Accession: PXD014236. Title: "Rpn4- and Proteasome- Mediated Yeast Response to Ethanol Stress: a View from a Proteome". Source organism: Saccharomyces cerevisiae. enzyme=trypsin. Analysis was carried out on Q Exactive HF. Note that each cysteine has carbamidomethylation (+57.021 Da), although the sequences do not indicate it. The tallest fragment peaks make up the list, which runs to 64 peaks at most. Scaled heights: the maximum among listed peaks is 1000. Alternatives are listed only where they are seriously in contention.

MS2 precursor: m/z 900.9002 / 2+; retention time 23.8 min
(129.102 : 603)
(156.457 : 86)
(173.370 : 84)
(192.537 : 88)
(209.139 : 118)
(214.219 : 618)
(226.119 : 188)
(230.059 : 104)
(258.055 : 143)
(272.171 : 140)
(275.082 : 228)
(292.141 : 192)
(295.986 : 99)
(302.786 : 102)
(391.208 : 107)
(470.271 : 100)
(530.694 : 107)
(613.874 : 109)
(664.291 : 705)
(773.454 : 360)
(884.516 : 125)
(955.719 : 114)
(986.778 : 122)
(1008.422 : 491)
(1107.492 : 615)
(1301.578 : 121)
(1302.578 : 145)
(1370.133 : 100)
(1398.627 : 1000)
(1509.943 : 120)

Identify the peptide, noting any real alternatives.
CNKPGHVQTDCTMPR
Reliability: 99%

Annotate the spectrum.
  258.055 b2-NH3
  272.171 y2
  275.082 b2
  292.141 PGH internal
  391.208 PGHV internal
  664.291 y5
  1008.422 y8
  1107.492 y9
  1301.578 y11
  1302.578 y11 M+1
  1398.627 y12

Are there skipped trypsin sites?
Zero.

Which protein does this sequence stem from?
Zinc finger protein GIS2 (GIS2, P53849), residues 28 to 42.

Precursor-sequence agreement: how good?
The computed m/z is 900.9005; the error is therefore -0.4 ppm.